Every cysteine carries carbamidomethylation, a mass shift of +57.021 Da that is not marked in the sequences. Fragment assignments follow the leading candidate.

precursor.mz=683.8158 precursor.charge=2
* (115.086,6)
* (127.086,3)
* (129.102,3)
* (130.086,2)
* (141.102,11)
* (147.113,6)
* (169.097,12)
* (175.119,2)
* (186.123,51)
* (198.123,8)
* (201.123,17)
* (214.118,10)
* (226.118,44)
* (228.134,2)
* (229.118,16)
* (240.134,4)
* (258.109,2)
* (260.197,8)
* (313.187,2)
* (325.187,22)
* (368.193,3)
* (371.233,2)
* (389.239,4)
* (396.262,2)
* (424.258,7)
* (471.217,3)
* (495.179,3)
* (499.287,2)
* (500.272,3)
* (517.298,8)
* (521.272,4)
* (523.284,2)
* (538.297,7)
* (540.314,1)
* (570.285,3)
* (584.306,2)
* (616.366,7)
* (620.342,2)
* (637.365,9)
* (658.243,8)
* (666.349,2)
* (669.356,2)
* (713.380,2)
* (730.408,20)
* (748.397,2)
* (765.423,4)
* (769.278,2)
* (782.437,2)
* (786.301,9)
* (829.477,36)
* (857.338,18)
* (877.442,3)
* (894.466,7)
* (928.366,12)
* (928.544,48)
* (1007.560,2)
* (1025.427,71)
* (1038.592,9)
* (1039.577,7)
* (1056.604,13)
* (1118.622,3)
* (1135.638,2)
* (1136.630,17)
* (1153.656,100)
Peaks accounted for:
ion	m/z
y1 +R	175.119
y3 +CC	495.179
y4 +Y	658.243
y5 +Q	786.301
y6 +A	857.338
y7 +A	928.366
y8 +P	1025.427
b2 +DL	229.118
y5-NH3	769.278
a2	201.123
int PAA	240.134
int PAAQ	368.193
Interpretation: DLLPAAQYCCR
Chance of being right: 99%
Other contenders: n/a
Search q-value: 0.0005; Precursor neutral mass: 1365.617 Da

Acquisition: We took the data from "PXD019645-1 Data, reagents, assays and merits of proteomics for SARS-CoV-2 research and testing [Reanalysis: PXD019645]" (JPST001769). The digestion used trypsin. The instrument was Orbitrap Fusion Lumos.